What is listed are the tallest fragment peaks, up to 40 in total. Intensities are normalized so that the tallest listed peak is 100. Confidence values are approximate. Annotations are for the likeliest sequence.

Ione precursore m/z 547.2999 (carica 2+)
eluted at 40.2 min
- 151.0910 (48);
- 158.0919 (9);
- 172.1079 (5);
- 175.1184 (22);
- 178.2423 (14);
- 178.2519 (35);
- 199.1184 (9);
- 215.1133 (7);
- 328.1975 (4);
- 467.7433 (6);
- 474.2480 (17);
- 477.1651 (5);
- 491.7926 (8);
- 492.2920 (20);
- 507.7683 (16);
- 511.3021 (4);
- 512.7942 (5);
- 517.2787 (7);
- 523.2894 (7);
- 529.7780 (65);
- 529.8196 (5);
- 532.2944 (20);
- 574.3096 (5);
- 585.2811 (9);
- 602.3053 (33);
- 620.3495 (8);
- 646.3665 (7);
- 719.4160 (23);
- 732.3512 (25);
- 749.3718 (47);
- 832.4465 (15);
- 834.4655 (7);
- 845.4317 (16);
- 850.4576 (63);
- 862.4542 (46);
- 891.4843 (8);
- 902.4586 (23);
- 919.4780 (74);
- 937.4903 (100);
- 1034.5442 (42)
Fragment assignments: y(1) (175.1184), y(4) (492.2920), y(5) (620.3495), y(6) (719.4160), y(7) (850.4576), y(8) (937.4903), b(4) (474.2480), b(5) (602.3053), b(6) (749.3718), b(7) (862.4542), b(8) (919.4780), y(1)-NH3 (158.0919), y(2)-NH3 (215.1133), y(3)-NH3 (328.1975), b(5)-NH3 (585.2811), b(6)-NH3 (732.3512), b(7)-NH3 (845.4317), b(8)-NH3 (902.4586), a(5) (574.3096), a(7) (834.4655), a(8) (891.4843)
Best candidate: RSMVQFIGR - high, 99%
Chemical formula: C47H80N16O12S
Calculated mass: 1092.5862 Da
Precursor mass error: -0.9 ppm
Backbone bonds with an ion: 8 of 8
From protein: Mitochondrial carrier homolog 2 (MTCH2, Q9Y6C9)
Location: 147-155
Order not fixed by the main ion series: none

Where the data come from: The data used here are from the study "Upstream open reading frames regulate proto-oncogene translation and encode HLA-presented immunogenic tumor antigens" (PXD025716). Origin (species): Homo sapiens. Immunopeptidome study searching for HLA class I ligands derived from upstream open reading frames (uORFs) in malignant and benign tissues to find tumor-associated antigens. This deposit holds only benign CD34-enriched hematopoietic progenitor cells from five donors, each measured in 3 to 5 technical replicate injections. Conditions of this sample: material: CD34-enriched hematopoietic progenitor cells from mobilized blood; clinical group: benign (no hematological malignancy); extract: HLA class I peptides (W6/32 immunoaffinity); method: nano-LC-MS/MS, Orbitrap Fusion Lumos, CID, positive. Proteolytic digestion was not part of the sample preparation. The technique used to fragment the peptides was CID.